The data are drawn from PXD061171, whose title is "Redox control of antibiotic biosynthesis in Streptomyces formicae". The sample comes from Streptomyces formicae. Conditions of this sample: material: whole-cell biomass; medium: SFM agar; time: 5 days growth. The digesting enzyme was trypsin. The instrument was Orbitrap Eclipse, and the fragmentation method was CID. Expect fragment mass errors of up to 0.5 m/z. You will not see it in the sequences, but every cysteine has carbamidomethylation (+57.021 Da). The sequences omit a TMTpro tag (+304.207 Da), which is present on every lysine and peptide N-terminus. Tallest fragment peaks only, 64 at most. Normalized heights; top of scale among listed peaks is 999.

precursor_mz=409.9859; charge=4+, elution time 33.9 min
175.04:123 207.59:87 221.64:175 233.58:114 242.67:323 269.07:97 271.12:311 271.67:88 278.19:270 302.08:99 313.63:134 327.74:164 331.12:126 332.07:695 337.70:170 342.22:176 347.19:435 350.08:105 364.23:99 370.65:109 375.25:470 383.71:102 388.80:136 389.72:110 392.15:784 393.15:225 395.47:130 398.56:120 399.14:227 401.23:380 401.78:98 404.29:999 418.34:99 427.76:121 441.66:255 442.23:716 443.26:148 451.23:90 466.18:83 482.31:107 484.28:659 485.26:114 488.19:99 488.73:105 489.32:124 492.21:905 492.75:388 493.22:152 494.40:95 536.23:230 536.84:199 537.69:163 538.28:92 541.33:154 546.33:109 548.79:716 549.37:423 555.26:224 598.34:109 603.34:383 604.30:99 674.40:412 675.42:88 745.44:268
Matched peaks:
mz,ion
175.04,y1
271.12,b2^2+
327.74,b3^2+
441.66,y7^2+
492.21,y8^2+
536.84,b7^2+
541.33,b2
548.79,y9^2+
598.34,y10^2+
Top hit: HVLTTSERPHR [98%]
Chemical formula: C64[13C]7H118N22[15N]2O20 | Monoisotopic mass: 1635.9130 Da | Precursor mass error: +0.9 ppm | Matched intensity: 19% | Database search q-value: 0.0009 | Protein: Protein containing aminopeptidase domain (KY5_0152c, A0A291Q0F9) | Residues the ladder does not order: T5-E7, R8-H10